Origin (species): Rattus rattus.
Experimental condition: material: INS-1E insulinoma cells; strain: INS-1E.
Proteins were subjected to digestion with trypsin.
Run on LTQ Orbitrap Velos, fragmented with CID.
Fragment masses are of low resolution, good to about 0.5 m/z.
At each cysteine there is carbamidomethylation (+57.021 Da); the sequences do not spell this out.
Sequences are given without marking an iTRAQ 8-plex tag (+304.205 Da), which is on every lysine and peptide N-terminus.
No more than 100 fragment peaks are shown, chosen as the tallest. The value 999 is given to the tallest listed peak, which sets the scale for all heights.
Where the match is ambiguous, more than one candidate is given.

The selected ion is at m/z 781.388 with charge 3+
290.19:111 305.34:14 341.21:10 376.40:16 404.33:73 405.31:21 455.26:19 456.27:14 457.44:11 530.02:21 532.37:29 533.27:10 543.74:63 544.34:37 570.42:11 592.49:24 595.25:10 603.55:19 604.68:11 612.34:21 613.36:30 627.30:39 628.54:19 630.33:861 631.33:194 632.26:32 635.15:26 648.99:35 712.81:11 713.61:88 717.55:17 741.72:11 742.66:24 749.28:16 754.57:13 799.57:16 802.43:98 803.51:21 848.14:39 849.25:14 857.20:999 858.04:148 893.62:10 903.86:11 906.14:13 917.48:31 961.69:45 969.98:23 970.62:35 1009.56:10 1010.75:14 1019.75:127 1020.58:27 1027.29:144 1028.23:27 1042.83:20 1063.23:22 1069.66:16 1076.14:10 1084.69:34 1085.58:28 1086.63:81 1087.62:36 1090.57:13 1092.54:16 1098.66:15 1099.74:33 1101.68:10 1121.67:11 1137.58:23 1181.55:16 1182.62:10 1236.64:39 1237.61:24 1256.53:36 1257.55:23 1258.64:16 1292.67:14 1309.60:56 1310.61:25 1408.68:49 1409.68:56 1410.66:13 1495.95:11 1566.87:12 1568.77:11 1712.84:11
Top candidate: VQARPTEPLEDGDPQDDR
Match probability: 0.99
Modified residues: only the fixed ones | Monoisotopic mass: 2341.1453 Da | Share of listed intensity explained: 66% | Bond coverage: 10 of 17 | Precursor neutral mass: 2341.142 Da | Order not shown by the fragments: A3-E7, G12-D13, P14-D16
Peaks accounted for: b13²⁺ 857.20, y5 630.33, y5 13C 631.33, b16²⁺ 1027.29, y2 290.19, y7 802.43, b10²⁺ 713.61, b7 1086.63, b1 404.33, b13-H2O²⁺ 848.14, b7 13C 1087.62, y11 1256.53, b9²⁺ 648.99, b17²⁺ 1084.69, y8 917.48, y5-NH3 613.36, b2 532.37, b8²⁺ 592.49, y11 13C 1257.55, y17²⁺ 969.98, y7 13C 803.51, y5-H2O 612.34